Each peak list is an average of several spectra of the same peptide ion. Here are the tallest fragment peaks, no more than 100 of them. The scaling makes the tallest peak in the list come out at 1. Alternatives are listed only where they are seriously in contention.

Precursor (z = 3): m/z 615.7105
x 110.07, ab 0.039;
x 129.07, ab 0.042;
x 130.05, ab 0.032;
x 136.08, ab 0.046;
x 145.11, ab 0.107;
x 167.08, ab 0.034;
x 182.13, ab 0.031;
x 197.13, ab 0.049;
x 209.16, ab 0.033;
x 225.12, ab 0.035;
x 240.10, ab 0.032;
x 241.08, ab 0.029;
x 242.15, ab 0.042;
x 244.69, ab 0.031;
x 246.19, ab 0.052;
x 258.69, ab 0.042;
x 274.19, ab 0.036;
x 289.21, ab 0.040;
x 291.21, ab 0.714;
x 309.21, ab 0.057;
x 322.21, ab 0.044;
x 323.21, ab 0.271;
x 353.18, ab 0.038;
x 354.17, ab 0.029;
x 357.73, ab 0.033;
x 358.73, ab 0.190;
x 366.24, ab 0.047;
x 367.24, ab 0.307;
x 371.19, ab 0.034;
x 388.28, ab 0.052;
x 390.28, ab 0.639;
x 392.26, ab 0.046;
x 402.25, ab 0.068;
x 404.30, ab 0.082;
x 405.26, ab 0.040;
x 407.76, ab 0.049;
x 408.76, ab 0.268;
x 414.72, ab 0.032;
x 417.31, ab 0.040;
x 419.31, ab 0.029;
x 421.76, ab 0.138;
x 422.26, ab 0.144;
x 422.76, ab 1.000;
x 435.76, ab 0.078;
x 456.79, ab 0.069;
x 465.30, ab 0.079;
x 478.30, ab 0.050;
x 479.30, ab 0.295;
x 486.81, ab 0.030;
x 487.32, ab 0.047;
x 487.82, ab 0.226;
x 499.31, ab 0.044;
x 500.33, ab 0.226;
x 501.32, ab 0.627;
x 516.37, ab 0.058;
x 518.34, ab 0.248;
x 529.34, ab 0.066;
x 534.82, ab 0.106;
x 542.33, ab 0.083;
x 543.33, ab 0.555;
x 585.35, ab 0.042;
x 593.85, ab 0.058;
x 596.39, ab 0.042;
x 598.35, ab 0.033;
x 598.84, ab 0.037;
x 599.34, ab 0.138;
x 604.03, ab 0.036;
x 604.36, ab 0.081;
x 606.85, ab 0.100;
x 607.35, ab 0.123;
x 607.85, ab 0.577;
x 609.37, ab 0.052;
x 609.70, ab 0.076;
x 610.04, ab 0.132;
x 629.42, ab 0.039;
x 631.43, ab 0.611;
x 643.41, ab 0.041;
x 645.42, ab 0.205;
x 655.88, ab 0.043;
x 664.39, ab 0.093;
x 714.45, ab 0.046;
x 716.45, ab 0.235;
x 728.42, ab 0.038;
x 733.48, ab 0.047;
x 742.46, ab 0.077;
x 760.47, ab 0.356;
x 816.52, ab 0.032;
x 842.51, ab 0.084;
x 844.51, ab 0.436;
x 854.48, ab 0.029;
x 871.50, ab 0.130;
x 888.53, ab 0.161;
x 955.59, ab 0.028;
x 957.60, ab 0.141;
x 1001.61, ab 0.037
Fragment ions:
y1 291.21
y2 390.28
y3 518.34
y4 631.43
y5 760.47
y6 888.53
y7 1001.61
y7 2+ 501.32
b1 417.31
b1 2+ 209.16
b2 516.37
b2 2+ 258.69
b3 645.42
b3 2+ 323.21
b4 716.45
b4 2+ 358.73
b5 844.51
b5 2+ 422.76
b6 957.60
b6 2+ 479.30
b7 2+ 543.33
b8 2+ 607.85
b9 2+ 664.39
b10 2+ 728.42
y1-NH3 274.19
y3-H2O 500.33
y5-H2O 742.46
y6-NH3 871.50
y6-H2O 2+ 435.76
b7-NH3 2+ 534.82
b8-H2O 2+ 598.84
b8-NH3 2+ 599.34
b9-NH3 2+ 655.88
a5 816.52
parent-H2O 3+ 609.70
parent-NH3 3+ 610.04
internal QL 242.15
internal LQE-H2O 353.18
internal LQE 371.19
whole tag 145.11
Potential peptides:
1) (+144.10)-K(+144.10)VEAQLQELQVK(+144.10) 99%
Theoretical neutral mass: 1844.1097 Da | Matched intensity: 72% | Residues the ladder does not order: none

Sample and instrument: Species of origin: Plasmodium falciparum. Fragment ions were generated by HCD.